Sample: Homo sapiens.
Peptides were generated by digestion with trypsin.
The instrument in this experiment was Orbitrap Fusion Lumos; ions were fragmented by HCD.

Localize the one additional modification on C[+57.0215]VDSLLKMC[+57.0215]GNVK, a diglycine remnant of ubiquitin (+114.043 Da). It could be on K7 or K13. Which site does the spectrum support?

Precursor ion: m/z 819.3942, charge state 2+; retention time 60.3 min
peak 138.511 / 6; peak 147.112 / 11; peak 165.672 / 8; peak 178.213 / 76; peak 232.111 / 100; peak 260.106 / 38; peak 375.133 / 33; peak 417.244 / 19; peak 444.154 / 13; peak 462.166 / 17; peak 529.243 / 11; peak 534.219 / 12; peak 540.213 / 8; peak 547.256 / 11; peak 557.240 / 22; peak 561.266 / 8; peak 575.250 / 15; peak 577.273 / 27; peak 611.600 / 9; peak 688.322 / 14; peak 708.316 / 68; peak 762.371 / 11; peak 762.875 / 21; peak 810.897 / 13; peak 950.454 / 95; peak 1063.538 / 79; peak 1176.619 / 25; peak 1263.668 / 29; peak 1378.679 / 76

C[+57.0215]VDSLLK[+114.0429]MC[+57.0215]GNVK, modified at K7. y4 at 417.244, y5 at 577.273 and y6 at 708.316 can be matched with the modification on K7, but not with it on K13.

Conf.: very high
Peak annotations:
147.112 → y1
232.111 → a2
260.106 → b2
375.133 → b3
417.244 → y4
444.154 → b4-18
462.166 → b4
534.219 → internal-K[+114.0429]MC[+57.0215]
547.256 → a5
557.240 → b5-18
575.250 → b5
577.273 → y5
708.316 → y6
950.454 → y7
1063.538 → y8
1176.619 → y9
1378.679 → y11